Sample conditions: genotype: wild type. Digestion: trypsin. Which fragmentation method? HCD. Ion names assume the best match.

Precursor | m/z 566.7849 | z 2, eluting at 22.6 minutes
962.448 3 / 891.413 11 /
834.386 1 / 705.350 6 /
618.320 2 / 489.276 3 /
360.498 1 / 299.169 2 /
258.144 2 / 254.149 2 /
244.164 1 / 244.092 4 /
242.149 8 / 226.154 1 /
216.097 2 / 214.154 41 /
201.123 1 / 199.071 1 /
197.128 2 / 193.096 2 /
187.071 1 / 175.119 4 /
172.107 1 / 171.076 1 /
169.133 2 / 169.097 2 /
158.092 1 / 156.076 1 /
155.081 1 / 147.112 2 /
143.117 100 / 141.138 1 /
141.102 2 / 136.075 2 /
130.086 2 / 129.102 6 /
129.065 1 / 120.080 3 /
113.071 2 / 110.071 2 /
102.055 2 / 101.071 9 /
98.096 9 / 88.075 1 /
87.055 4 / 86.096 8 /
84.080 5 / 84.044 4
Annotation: 175.119 [y(1)+ +R], 489.276 [y(4)+ +SNL], 618.320 [y(5)+ +E], 705.350 [y(6)+ +S], 834.386 [y(7)+ +E], 891.413 [y(8)+ +G], 962.448 [y(9)+ +A], 242.149 [b(2)+ +[+57.0215]-LA], 299.169 [b(3)+ +G], 158.092 [y(1)-NH3+], 143.117 [a(1)+], 214.154 [a(2)+], 101.071 [internal-AG-CO], 129.065 [internal-AG], 187.071 [internal-GE], 84.044 [Imm-E-H2O], 86.096 [Imm-L/I], 87.055 [Imm-N], 102.055 [Imm-E]
Suggested sequence: [+57.0215]-LAGESESNLR, fairly high
Modifications: carbamidomethylation on the N-terminus
Formula: C45H77N15O19
Calculated mass: 1131.5520 Da
Precursor mass error: +2.9 ppm
Intensity explained: 76%
Bonds covered: 7 of 9
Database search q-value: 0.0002
Observed mass: 1131.555 Da